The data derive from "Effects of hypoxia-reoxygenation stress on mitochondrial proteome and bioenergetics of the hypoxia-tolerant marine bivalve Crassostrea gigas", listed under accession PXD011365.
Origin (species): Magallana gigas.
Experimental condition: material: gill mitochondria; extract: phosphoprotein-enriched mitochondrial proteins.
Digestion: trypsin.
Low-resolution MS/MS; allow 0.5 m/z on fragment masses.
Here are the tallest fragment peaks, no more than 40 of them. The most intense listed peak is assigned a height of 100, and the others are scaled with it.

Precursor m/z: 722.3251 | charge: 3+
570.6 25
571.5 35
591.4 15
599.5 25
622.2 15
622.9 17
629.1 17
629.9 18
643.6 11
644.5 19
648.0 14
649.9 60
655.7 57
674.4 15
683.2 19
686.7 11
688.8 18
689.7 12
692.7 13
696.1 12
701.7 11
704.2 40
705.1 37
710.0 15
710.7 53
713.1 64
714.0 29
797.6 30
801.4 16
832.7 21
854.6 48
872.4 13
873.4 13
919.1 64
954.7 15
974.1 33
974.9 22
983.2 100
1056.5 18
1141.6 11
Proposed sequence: AEQENGELLSEDERMEASK - high, 90%
Mods: none
Formula: C86H141N25O38S
Intensity explained: 36%
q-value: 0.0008
Peak labels: y_10²⁺ = 591.4 | b_6 = 629.1 | y_11²⁺ = 648.0 | y_17³⁺ = 655.7 | y_12²⁺ = 704.2 | y_14²⁺ = 797.6 | y_15²⁺ = 854.6 | y_16²⁺ = 919.1 | y_17²⁺ = 983.2